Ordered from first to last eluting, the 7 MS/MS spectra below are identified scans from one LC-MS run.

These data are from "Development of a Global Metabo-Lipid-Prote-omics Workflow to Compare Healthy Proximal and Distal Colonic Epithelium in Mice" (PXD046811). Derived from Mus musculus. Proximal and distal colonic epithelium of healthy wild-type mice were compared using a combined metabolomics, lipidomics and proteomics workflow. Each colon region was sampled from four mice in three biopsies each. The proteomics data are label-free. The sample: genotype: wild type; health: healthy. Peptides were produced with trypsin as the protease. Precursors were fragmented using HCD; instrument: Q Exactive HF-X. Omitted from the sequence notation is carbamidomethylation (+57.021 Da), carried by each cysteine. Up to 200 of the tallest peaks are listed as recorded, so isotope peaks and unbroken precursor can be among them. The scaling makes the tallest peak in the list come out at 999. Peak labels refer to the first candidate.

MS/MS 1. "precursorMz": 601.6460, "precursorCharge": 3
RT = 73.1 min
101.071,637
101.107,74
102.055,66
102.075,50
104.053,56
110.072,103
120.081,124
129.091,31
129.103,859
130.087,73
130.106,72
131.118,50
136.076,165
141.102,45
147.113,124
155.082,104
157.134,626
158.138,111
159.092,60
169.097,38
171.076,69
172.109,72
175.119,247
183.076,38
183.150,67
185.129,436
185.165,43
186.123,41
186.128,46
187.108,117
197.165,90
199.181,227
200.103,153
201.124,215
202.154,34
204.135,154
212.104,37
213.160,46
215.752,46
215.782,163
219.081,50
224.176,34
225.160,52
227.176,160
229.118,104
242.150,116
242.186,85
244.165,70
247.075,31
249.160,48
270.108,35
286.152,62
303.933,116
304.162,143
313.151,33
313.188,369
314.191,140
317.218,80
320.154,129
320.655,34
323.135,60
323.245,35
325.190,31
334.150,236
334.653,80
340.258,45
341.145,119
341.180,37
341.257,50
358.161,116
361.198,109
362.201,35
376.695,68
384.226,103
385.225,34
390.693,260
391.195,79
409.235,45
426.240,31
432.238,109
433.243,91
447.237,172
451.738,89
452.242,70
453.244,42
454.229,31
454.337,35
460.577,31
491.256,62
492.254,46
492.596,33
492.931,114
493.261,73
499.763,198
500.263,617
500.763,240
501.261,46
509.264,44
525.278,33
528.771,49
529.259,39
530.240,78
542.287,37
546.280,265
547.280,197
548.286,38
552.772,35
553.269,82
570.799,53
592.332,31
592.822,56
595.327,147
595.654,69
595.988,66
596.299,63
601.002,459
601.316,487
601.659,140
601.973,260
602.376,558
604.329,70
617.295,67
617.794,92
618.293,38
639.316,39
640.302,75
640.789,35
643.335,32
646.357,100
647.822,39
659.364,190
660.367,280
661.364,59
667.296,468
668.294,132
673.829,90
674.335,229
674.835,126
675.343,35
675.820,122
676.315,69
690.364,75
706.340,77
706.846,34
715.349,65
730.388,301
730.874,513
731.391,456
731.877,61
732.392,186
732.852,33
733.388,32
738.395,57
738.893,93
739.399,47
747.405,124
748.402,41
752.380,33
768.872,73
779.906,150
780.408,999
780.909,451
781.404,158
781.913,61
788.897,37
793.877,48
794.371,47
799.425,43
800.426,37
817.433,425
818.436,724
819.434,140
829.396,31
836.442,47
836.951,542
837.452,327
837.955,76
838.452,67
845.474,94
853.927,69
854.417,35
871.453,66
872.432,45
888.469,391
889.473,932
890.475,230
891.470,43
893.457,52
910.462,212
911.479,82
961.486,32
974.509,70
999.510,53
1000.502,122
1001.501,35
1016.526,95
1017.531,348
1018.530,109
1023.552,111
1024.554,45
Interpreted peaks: y1 +K 147.113 | y2 +G 204.135 | y7 646.357 | y8 +T 747.405 | y9 +Y 910.462 | y10 +L 1023.552 | b4 530.240 | b5 +H 667.296 | b5++ 334.150 | b6++ +I 390.693 | b7 +L 893.457 | b7++ 447.237 | b8++ +Y 528.771 | b12++ 715.349 | y1-H2O 129.103 | y1-NH3 130.087 | y2-H2O 186.123 | y2-NH3 187.108 | b12-H2O++ 706.340 | immonium Q 101.071 | immonium K 101.107 | immonium H 110.072 | immonium F 120.081 | immonium Y 136.076 | immonium Q iso1 102.075 | y1-H2O iso1 130.106 | b5++ iso1 334.653 | b6++ iso1 391.195 | b5 iso1 668.294 | b12-H2O++ iso1 706.846 | y8 iso1 748.402 | y10 iso1 1024.554
Peptide call: (-17.03)-QRFDHILYTGNTAVGK, highly likely
Apparently also in the isolation window: ALQASALNAWR, 2+, precursor 600.83. Ions: y1 175.119 | b2 185.129 | b3 313.188 | y2 361.198 | b4 384.226 | y3 432.238 | y4 546.280 | y5 659.364 | y7 817.433 | y8 888.469 | y9 1016.526

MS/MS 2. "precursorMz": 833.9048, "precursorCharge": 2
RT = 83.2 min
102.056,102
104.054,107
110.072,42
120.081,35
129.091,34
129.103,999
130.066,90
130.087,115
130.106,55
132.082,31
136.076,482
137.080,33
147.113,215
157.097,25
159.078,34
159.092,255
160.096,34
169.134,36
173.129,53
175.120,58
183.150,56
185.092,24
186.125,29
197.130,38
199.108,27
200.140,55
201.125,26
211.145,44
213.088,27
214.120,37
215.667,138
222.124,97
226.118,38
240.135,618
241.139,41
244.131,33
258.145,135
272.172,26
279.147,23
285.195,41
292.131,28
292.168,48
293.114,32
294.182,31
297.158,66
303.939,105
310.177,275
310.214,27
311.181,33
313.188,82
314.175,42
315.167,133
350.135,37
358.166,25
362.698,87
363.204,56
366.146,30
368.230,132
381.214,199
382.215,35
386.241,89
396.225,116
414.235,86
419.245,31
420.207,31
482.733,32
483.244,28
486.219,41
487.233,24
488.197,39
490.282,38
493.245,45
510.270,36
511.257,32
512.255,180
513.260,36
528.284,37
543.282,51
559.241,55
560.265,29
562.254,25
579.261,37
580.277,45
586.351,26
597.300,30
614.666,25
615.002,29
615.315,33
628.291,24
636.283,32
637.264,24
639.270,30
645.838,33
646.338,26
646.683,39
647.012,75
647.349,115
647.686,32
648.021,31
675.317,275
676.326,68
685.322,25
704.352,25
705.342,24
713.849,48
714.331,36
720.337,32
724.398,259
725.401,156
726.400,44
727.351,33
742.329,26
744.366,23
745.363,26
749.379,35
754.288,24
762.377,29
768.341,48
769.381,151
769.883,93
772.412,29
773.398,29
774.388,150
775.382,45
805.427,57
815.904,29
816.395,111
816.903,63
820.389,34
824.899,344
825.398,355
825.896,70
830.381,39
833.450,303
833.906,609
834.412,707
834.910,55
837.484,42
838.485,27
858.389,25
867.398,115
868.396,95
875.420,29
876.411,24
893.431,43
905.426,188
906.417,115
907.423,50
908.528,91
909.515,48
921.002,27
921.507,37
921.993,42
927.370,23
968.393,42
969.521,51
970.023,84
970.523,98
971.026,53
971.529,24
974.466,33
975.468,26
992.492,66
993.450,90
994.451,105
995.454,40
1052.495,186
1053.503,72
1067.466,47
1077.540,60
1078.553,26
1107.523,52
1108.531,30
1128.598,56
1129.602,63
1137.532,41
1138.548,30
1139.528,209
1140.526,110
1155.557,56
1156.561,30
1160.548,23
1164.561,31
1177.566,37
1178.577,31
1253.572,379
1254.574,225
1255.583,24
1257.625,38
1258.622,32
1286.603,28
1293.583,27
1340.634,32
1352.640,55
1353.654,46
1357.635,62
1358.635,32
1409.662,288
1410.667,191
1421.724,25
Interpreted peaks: y1 +K 147.113 | y2 +Y 310.177 | y3 +A 381.214 | y4 +M 512.255 | y5 +Y 675.317 | y6 +V 774.388 | y7 +M 905.426 | y8 +F 1052.495 | y9 +S 1139.528 | y10 +N 1253.572 | y11 +V 1352.640 | y12 +G 1409.662 | y12++ 705.342 | y13++ +K 769.381 | b2 +EK 258.145 | b3 +G 315.167 | b4 +V 414.235 | b5 +N 528.284 | b6 +S 615.315 | b7 +F 762.377 | b8 +M 893.431 | b9 +V 992.492 | b10 +Y 1155.557 | b11 +M 1286.603 | b12 +A 1357.635 | y1-H2O 129.103 | y1-NH3 130.087 | y2-H2O 292.168 | y3-H2O 363.204 | b2-H2O 240.135 | b3-H2O 297.158 | b4-H2O 396.225 | b5-H2O 510.270 | b5-NH3 511.257 | b6-H2O 597.300 | b7-H2O 744.366 | b8-H2O 875.420 | b10-H2O 1137.532 | a1 102.056 | a4 386.241 | parent-H2O++ 824.899 | parent++ 833.906 | int(GV) 157.097 | int(KG) 186.125 | int(VN) 214.120 | int(KGV) 285.195 | immonium M 104.054 | immonium F 120.081 | immonium Y 136.076 | y1-H2O iso1 130.106 | immonium Y iso1 137.080 | b2-H2O iso1 241.139 | y2 iso1 311.181 | y3 iso1 382.215 | y4 iso1 513.260 | y5 iso1 676.326 | y13++ iso1 769.883 | parent-H2O++ iso1 825.398 | parent-H2O++ iso2 825.896 | parent++ iso1 834.412 | parent++ iso2 834.910 | y8 iso1 1053.503 | y9 iso1 1140.526 | b10 iso1 1156.561 | y10 iso1 1254.574 | y10 iso2 1255.583 | y11 iso1 1353.654 | b12 iso1 1358.635 | y12 iso1 1410.667
Peptide call: EKGVNSFMVYMAYK, almost certain

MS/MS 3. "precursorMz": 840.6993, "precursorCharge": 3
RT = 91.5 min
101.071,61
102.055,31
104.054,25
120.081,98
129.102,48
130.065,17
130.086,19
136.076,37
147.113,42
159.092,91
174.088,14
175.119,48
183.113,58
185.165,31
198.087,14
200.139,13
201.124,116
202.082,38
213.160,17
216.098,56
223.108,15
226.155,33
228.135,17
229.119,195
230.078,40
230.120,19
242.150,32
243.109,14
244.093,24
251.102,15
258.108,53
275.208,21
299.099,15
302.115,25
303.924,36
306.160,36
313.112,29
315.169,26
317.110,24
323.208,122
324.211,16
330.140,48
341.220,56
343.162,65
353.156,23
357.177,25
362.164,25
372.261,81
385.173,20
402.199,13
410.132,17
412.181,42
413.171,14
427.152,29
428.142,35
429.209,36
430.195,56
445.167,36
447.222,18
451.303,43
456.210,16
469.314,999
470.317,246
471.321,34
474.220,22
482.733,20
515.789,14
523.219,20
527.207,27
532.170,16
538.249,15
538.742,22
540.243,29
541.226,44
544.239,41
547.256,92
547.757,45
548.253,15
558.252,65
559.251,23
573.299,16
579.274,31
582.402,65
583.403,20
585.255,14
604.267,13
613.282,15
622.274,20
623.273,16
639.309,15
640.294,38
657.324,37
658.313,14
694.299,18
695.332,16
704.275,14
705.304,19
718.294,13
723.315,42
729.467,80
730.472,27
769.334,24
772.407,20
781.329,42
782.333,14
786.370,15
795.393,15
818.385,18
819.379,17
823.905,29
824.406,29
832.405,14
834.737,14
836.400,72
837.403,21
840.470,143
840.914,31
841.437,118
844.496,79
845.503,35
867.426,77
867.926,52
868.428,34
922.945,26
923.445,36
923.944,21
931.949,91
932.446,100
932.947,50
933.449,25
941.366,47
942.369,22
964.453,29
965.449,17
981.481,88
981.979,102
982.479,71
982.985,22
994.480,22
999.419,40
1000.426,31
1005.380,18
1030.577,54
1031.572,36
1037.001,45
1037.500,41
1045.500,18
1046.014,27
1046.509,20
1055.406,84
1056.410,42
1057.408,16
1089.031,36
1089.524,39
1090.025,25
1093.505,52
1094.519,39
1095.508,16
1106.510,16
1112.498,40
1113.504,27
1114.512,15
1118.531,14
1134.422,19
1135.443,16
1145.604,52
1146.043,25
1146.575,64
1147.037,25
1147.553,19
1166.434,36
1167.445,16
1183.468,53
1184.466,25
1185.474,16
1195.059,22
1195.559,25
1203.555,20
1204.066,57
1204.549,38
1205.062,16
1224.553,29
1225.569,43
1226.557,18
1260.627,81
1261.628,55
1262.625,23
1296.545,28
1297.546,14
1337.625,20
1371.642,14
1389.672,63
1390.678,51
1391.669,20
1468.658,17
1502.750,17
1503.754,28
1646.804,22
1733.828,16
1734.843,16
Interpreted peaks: y1 +R 175.119 | y2 +M 306.160 | y4 +CL 579.274 | y5 +D 694.299 | y6 +S 781.329 | y7 +C 941.366 | y8 +N 1055.406 | y9 +Q 1183.468 | y10 +L 1296.545 | b5 622.274 | b6 +T 723.315 | b6++ 362.164 | b7 +I 836.400 | b8 +Q 964.453 | b8++ 482.733 | b9 +E 1093.505 | b9++ 547.256 | b10 +M 1224.553 | b11 +L 1337.625 | y9-NH3 1166.434 | b5-H2O 604.267 | b6-H2O 705.304 | b6-H2O++ 353.156 | b7-H2O 818.385 | b7-NH3 819.379 | b8-NH3++ 474.220 | b9-H2O++ 538.249 | b9-NH3++ 538.742 | immonium Q 101.071 | immonium E 102.055 | immonium M 104.054 | b9++ iso1 547.757 | b9++ iso2 548.253 | b5 iso1 623.273 | y6 iso1 782.333 | b7 iso1 837.403 | y7 iso1 942.369 | b8 iso1 965.449 | y8 iso1 1056.410 | y8 iso2 1057.408 | y9-NH3 iso1 1167.445 | y9 iso1 1184.466 | y9 iso2 1185.474 | y10 iso1 1297.546
Peptide call: HQNQNTIQEMLQNCSDCLMR, almost certain

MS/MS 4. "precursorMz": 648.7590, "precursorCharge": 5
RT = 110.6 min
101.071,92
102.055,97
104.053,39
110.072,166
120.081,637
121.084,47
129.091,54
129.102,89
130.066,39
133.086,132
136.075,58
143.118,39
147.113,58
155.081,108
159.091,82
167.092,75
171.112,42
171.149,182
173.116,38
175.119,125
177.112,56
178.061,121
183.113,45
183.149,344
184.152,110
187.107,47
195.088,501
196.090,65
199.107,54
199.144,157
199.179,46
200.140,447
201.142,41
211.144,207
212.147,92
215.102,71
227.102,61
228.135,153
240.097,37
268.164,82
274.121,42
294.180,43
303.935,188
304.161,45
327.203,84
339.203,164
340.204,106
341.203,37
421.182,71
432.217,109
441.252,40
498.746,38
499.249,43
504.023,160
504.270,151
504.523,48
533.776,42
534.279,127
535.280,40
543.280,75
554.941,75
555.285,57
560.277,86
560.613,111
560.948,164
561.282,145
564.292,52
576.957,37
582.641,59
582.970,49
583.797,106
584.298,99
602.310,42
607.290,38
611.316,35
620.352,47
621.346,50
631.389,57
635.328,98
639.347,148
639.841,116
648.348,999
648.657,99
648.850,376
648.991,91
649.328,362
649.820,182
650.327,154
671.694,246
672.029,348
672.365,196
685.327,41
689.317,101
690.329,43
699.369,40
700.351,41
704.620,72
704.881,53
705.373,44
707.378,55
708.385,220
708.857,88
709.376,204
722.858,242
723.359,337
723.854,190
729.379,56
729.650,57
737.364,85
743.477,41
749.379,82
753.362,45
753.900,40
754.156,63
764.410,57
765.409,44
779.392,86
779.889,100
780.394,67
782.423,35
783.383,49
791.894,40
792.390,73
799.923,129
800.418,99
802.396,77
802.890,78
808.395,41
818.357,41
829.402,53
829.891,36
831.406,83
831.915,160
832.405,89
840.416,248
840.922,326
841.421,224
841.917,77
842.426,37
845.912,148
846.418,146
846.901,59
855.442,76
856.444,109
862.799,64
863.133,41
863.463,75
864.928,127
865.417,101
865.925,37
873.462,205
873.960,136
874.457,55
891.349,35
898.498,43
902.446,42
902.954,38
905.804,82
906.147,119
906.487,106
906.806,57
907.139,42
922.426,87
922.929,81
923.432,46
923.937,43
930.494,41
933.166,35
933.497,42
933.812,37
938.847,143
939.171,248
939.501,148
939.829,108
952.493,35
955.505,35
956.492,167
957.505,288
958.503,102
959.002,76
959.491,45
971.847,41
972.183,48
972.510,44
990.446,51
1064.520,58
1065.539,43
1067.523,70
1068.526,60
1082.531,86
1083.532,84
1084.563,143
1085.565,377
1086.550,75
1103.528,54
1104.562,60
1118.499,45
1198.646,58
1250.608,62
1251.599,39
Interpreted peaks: y1 +R 175.119 | y5 611.316 | y6 +P 708.385 | y8 +LM 952.493 | y9 +D 1067.523 | y9++ 534.279 | y12++ +SYK 723.359 | y14++ +GT 802.396 | y15++ +S 845.912 | y16++ +L 902.446 | y23+++ 862.799 | y24+++ +E 905.804 | y25+++ +V 938.847 | y26+++ +V 971.847 | b2 +NI 228.135 | b3 +V 327.203 | a2 200.140 | immonium E 102.055 | immonium M 104.053 | immonium H 110.072 | immonium F 120.081 | immonium Y 136.075 | immonium F iso1 121.084 | a2 iso1 201.142 | y12++ iso1 723.854 | y15++ iso1 846.418 | y23+++ iso1 863.133 | y23+++ iso2 863.463 | y16++ iso1 902.954 | y26+++ iso1 972.183 | y26+++ iso2 972.510 | y9 iso1 1068.526
Peptide call: NIVVVEGVRIPFLLSGTSYKDLMPHDLAR, highly likely
Apparently also in the isolation window: GHPEPLDLHLGMFLPTLLHQATEEQQER, 5+, precursor 648.13. Ions: b2 195.088 | y2 304.161 | b4 421.182 | y3 432.217 | y4 560.277 | y5 689.317 | y8 990.446

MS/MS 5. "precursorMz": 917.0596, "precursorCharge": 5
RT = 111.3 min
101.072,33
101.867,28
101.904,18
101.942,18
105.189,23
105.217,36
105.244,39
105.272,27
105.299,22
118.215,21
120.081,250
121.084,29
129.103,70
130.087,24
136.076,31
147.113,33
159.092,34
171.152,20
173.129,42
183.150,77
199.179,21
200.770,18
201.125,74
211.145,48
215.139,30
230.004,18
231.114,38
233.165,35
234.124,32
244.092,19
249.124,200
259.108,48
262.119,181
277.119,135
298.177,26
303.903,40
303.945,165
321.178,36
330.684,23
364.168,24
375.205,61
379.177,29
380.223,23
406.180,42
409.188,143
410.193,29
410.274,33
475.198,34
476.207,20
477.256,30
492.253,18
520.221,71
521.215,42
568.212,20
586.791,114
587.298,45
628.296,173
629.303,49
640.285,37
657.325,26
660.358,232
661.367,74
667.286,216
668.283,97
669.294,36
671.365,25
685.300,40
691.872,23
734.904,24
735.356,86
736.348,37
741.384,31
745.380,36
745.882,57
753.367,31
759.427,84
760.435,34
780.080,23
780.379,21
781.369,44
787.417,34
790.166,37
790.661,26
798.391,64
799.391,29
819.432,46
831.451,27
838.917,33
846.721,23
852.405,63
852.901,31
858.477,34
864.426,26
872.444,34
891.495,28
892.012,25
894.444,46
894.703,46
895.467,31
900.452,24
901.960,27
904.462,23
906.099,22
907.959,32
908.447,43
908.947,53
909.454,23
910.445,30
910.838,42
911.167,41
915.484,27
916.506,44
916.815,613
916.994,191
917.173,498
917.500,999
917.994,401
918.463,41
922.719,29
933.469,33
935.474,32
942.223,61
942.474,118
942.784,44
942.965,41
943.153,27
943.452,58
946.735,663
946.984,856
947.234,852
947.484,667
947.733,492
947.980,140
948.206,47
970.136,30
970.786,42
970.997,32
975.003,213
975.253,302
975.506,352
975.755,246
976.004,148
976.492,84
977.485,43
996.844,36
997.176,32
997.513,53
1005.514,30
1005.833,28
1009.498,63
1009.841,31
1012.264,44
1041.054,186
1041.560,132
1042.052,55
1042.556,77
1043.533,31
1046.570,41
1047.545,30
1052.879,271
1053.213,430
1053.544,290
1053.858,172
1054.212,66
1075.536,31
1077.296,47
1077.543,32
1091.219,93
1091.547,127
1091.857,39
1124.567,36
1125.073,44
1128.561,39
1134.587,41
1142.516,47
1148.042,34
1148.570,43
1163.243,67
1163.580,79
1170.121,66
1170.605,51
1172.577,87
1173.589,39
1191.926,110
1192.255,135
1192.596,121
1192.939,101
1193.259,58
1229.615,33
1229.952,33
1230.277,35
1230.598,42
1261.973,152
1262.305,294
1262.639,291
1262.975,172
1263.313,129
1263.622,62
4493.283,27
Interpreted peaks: y1 +K 147.113 | y3 +SS 321.178 | y6 +PLE 660.358 | y6++ 330.684 | y7 +V 759.427 | y19++ 1041.054 | y26+++ 996.844 | y28+++ +PA 1052.879 | y29+++ +D 1091.219 | y32+++ +SSQ 1191.926 | y33+++ +L 1229.615 | y34+++ +P 1261.973 | b2 +EF 277.119 | b5 +FNF 685.300 | b6 +L 798.391 | y1-H2O 129.103 | y1-NH3 130.087 | b2-H2O 259.108 | b3-H2O 406.180 | b4-H2O 520.221 | b5-H2O 667.286 | b6-H2O 780.379 | b9-H2O 1077.543 | a2 249.124 | int(PLS) 298.177 | int(NFL) 375.205 | int(FFN) 409.188 | int(PLSSQD) 628.296 | immonium Q 101.072 | immonium F 120.081 | immonium F iso1 121.084 | int(FFN) iso1 410.193 | int(PLSSQD) iso1 629.303 | y6 iso1 661.367 | y7 iso1 760.435 | b6 iso1 799.391 | y26+++ iso1 997.176 | y26+++ iso2 997.513 | y19++ iso1 1041.560 | y19++ iso2 1042.052 | y19++ iso3 1042.556 | y28+++ iso1 1053.213 | y28+++ iso2 1053.544 | y29+++ iso1 1091.547 | y32+++ iso1 1192.255 | y32+++ iso2 1192.596 | y32+++ iso3 1192.939 | y33+++ iso1 1229.952 | y33+++ iso2 1230.277 | y34+++ iso1 1262.305 | y34+++ iso2 1262.639 | y34+++ iso3 1262.975
Peptide call: EFFNFLPLSSQDPAPIRECHDPSDRLVPELDTVVPLESSK, highly likely

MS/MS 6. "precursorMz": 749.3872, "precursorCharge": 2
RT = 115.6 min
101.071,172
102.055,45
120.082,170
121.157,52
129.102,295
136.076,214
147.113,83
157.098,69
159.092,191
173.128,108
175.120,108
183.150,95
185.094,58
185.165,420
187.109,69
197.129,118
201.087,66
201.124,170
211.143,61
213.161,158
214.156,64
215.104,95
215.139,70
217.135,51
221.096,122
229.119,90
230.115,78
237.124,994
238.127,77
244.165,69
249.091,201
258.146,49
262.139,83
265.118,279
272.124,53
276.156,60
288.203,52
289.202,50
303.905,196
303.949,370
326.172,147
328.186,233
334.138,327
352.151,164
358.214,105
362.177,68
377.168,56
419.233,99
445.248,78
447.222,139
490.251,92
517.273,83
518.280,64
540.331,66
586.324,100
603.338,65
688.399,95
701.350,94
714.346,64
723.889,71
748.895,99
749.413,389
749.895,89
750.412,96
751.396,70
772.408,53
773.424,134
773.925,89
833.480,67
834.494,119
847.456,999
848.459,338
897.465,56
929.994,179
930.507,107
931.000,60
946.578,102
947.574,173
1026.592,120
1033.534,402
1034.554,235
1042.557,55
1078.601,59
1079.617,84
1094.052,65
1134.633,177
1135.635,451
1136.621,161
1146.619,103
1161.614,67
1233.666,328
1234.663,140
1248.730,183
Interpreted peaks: y1 +K 147.113 | y2 +D 262.139 | y3 +D 377.168 | y4 +L 490.251 | y5 +L 603.338 | y7 +PF 847.456 | y8 +W 1033.534 | y8++ 517.273 | y9 +L 1146.619 | y10 +S 1233.666 | b2 +TY 265.118 | b3 +S 352.151 | y1-H2O 129.102 | b3-H2O 334.138 | b4-H2O 447.222 | a2 237.124 | int(PFL) 358.214 | int(PFLLD) 586.324 | int(PFLLDD) 701.350 | immonium F 120.082 | immonium Y 136.076 | immonium W 159.092 | a2 iso1 238.127 | y7 iso1 848.459 | y10 iso1 1234.663
Peptide call: TYSLWPFLLDDK, almost certain

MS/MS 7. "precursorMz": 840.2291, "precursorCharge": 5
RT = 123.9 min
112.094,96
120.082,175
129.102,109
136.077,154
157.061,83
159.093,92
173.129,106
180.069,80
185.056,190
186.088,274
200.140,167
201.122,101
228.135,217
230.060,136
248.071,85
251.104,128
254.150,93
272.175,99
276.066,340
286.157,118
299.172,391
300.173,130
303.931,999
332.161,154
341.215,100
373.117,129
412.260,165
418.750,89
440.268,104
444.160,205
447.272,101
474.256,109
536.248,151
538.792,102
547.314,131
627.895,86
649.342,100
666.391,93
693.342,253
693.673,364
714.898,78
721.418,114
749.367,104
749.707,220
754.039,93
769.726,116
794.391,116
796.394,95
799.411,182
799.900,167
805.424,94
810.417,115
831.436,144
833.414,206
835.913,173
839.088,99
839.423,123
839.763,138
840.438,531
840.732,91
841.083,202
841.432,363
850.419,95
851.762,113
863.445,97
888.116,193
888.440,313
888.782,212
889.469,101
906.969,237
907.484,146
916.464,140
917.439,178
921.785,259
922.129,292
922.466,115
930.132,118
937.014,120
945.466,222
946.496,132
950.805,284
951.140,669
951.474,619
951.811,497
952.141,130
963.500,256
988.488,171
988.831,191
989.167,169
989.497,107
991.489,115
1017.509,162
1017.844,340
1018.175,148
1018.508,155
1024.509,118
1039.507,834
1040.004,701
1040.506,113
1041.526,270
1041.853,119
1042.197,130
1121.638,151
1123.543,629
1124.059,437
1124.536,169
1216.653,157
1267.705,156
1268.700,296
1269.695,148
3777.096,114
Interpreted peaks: y3 +HRK 440.268 | y8++ 447.272 | y10++ +EA 547.314 | y14++ 799.411 | y15++ +K 863.445 | y16++ +S 906.969 | y20+++ 796.394 | y22+++ +FQ 888.116 | y23+++ +T 921.785 | y24+++ +S 950.805 | y25+++ +L 988.488 | y26+++ +S 1017.509 | b2 +YS 251.104 | b4 +VW 536.248 | b5 +I 649.342 | b8 +GGS 850.419 | b9 +I 963.500 | y1-H2O 129.102 | y10-NH3++ 538.792 | b3-H2O 332.161 | b9-H2O 945.466 | b12-H2O 1216.653 | int(IGG) 228.135 | immonium F 120.082 | immonium Y 136.077 | immonium W 159.093 | y24+++ iso1 951.140 | y24+++ iso2 951.474 | y24+++ iso3 951.811 | y25+++ iso1 988.831 | y25+++ iso2 989.167 | y25+++ iso3 989.497 | y26+++ iso1 1017.844 | y26+++ iso2 1018.175 | y26+++ iso3 1018.508
Peptide call: YSVWIGGSILASLSTFQQM(+15.99)WISKPEYDEAGPSIVHRK, highly likely